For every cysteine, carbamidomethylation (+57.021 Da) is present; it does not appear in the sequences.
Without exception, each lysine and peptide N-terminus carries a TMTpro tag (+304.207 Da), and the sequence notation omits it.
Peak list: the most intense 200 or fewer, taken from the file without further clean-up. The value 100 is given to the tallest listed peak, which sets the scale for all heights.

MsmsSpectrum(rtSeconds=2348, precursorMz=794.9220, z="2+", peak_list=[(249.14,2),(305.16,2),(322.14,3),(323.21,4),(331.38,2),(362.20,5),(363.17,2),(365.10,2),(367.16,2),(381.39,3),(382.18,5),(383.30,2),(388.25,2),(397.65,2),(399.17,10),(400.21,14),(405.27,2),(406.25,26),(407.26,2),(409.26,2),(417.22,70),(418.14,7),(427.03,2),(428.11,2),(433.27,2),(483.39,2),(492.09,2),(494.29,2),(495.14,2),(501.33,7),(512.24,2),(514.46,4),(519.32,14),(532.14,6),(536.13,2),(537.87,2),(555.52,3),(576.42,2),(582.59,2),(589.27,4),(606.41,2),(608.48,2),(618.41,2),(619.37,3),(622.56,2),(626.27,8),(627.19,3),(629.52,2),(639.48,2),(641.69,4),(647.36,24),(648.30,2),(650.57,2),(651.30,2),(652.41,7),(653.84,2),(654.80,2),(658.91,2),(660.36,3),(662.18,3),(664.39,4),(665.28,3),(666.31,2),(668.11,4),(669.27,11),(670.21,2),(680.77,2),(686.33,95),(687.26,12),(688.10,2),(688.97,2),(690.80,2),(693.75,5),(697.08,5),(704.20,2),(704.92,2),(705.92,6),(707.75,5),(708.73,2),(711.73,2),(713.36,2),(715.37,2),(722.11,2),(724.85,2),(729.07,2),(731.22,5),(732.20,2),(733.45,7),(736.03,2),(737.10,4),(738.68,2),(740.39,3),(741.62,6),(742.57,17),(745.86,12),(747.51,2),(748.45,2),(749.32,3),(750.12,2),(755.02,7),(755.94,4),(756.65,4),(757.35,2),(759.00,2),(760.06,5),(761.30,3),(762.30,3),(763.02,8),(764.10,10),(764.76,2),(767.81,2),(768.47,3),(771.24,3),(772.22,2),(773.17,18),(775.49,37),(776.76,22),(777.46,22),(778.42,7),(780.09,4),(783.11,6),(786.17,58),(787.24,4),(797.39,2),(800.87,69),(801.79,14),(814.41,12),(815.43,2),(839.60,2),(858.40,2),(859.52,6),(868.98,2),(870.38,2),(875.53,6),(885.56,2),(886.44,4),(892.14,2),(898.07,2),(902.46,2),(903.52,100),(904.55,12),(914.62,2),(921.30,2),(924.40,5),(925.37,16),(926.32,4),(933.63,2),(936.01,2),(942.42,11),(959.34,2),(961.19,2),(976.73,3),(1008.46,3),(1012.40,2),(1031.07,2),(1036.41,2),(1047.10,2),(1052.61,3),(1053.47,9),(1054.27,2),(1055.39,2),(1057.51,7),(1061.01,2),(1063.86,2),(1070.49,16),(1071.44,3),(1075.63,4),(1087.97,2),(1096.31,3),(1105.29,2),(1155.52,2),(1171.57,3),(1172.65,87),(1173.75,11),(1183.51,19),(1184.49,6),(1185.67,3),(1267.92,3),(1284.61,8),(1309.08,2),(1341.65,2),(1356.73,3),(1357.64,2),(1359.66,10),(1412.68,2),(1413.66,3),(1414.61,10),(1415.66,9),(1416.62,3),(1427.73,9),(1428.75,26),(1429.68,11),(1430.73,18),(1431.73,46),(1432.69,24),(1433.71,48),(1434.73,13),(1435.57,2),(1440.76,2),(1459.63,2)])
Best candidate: TLQQQPGDQNR
Confidence in the match: 99%
Chemical formula: C59[13C]7H110N20[15N]2O23
Calculated mass: 1587.8290 Da
Bonds covered: 9 of 10
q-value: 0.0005
Protein's organism: Homo sapiens
Neutral mass: 1587.829 Da
Peak identities:
399.17	y3-H2O
400.21	y3-NH3
406.25	b1
407.26	b1 isotope
417.22	y3
418.14	y3 isotope
501.33	b2-H2O
519.32	b2
589.27	y5
619.37	a3
647.36	b3
648.30	b3 isotope
669.27	y6-NH3
670.21	y6-NH3 isotope
686.33	y6
687.26	y6 isotope
775.49	b4
786.17	prec-H2O²⁺
814.41	y7
815.43	y7 isotope
885.56	b5-H2O
903.52	b5
904.55	b5 isotope
924.40	y8-H2O
925.37	y8-NH3
926.32	y8-NH3 isotope
942.42	y8
1053.47	y9-NH3
1054.27	y9-NH3 isotope
1057.51	b7
1070.49	y9
1071.44	y9 isotope
1172.65	b8
1173.75	b8 isotope
1183.51	y10
1184.49	y10 isotope
1414.61	b10
1415.66	b10 isotope

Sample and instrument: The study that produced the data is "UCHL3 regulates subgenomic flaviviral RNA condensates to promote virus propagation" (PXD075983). Taxonomy: Homo sapiens. Biotin-labelled proteins captured on streptavidin magnetic beads, eluted by boiling, digested, TMT labelled, peptides fractionated; LC-MS/MS on Q Exactive Orbitrap. Protease used: trypsin. Instrument used: Q Exactive HF. Fragmentation used: CID. Fragment tolerance: 0.5 m/z.